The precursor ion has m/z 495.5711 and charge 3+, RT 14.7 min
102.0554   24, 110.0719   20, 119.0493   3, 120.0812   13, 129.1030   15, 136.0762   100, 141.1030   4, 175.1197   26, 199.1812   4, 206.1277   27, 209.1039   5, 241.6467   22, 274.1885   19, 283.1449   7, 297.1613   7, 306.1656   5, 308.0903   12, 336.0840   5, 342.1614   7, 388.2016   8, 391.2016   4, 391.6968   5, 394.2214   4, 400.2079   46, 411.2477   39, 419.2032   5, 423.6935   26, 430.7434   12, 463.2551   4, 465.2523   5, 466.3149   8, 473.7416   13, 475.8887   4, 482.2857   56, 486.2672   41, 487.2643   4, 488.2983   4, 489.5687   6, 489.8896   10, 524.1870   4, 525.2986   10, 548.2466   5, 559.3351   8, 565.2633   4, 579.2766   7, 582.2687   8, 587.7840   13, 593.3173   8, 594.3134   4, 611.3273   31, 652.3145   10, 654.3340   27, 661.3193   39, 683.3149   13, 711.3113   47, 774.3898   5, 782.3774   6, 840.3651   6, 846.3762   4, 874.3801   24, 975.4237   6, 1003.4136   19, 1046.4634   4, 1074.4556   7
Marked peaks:
175.1197	y1
274.1885	y2
411.2477	y3
206.1277	y3++
482.2857	y4
241.6467	y4++
611.3273	y5
306.1656	y5++
774.3898	y6
587.7840	y9++
661.3193	y10++
582.2687	b4
711.3113	b5
874.3801	b6
1003.4136	b7
1074.4556	b8
394.2214	y3-NH3
465.2523	y4-NH3
593.3173	y5-H2O
297.1613	y5-H2O++
579.2766	y9-NH3++
652.3145	y10-H2O++
283.1449	a2
683.3149	a5
846.3762	a6
975.4237	a7
1046.4634	a8
489.5687	p-H2O+++
489.8896	p-NH3+++
209.1039	int AH
419.2032	int FRD
548.2466	int FRDE
102.0554	imm(E)
110.0719	imm(H)
120.0812	imm(F)
136.0762	imm(Y)
Assignment: YFRDEYEAHVR, probability 99%
Molecular formula: C67H93N19O20
Calculated mass: 1483.6844 Da
Backbone bonds with an ion: 9 of 10
Order not shown by the fragments: R3-D4

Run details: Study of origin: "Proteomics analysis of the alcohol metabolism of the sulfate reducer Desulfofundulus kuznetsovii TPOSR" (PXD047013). Sample species: Desulfofundulus sp. TPOSR. Sample details: strain: TPOSR (DSM 110707); genome: GCF_011393055.1; material: cells; treatment: lactate (20 mM) as electron donor; time: mid-exponential phase. Proteolytic enzyme: trypsin. Spectra were recorded on Orbitrap Exploris 480 using HCD fragmentation.